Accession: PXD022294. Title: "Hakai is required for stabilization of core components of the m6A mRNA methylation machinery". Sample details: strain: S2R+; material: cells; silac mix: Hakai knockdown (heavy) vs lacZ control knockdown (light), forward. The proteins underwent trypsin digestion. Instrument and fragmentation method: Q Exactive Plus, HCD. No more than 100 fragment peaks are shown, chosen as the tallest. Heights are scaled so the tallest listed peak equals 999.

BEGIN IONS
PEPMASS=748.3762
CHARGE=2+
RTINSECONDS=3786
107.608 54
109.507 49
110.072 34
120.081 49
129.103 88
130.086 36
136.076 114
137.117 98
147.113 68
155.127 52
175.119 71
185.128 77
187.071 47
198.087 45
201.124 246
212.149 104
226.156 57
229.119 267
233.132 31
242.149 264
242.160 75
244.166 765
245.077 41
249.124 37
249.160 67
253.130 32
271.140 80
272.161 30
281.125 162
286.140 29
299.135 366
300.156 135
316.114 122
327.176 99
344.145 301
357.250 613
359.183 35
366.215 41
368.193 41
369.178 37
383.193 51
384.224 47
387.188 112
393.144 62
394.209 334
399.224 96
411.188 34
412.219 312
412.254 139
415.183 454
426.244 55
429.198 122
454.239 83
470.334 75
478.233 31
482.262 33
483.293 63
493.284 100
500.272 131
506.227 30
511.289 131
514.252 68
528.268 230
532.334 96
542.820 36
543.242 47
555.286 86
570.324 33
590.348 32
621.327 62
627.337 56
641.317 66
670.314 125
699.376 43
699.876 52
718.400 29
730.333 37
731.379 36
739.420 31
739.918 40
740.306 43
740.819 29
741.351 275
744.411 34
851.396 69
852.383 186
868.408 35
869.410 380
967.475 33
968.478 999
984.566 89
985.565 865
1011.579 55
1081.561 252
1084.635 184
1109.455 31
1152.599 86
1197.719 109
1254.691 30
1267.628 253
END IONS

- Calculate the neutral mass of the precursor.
  Computed: 1494.738 Da. Method: (m/z − 1.00728) × 2.

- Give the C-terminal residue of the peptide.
  Lysine (K)

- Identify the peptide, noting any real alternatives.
  1) VEDAIVQADEVDGK[Label:13C(6)15N(2)] (very strong)

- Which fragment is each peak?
  - y(1)-H2O, 137.117
- y(1), 155.127
- a(2), 201.124
- y(2), 212.149
- b(2), 229.119
- int DAI, 300.156
- int EDA, 316.114
- y(3), 327.176
- b(3), 344.145
- a(4), 387.188
- int DAIV, 399.224
- int AIVQ, 412.254
- b(4), 415.183
- y(4), 426.244
- int EDAI, 429.198
- a(5), 500.272
- b(5), 528.268
- y(5), 555.286
- b(6), 627.337
- y(6), 670.314
- y(7), 741.351
- y(8)-H2O, 851.396
- y(8)-NH3, 852.383
- y(8), 869.410
- y(9), 968.478
- y(10), 1081.561
- y(11), 1152.599
- y(12), 1267.628